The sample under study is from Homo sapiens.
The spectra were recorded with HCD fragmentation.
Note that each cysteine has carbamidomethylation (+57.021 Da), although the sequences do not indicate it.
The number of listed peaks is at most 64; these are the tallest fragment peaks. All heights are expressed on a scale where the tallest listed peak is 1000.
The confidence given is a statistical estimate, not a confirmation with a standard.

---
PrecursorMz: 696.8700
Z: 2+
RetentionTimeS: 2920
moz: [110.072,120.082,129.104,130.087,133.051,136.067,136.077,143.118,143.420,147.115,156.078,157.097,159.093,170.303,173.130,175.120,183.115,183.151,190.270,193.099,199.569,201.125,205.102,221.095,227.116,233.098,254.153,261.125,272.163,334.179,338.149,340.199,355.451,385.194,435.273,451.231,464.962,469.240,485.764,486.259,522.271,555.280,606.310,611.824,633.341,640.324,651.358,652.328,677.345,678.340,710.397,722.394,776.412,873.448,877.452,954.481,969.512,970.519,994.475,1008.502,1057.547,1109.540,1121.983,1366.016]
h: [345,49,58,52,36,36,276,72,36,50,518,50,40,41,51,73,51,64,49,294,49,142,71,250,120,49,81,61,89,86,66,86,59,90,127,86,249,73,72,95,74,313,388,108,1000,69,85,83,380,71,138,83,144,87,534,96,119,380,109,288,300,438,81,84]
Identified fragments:
110.072 imm(H)
143.118 a2
156.078 y1
173.130 int. TV-CO
183.115 int. TV-H2O
201.125 int. TV
205.102 int. TM-CO
227.116 y2
233.098 int. TM
254.153 int. GIT-H2O
272.163 int. GIT
338.149 int. AHE
340.199 y3
451.231 y4-H2O
469.240 y4
555.280 y10^2
606.310 y5
611.824 y11^2
640.324 y12^2
677.345 y6
776.412 y7
877.452 y8
1008.502 y9
1109.540 y10
Interpretation: LGITMTVAHELAH, probability 0.90
Mods: none; Mass error: +1.7 ppm; Share of listed intensity explained: 47%; Bond coverage: 12 of 12; Protein match: Endoplasmic reticulum aminopeptidase 1 (ERAP1, Q9NZ08); Organism: Homo sapiens; Precursor neutral mass: 1391.725 Da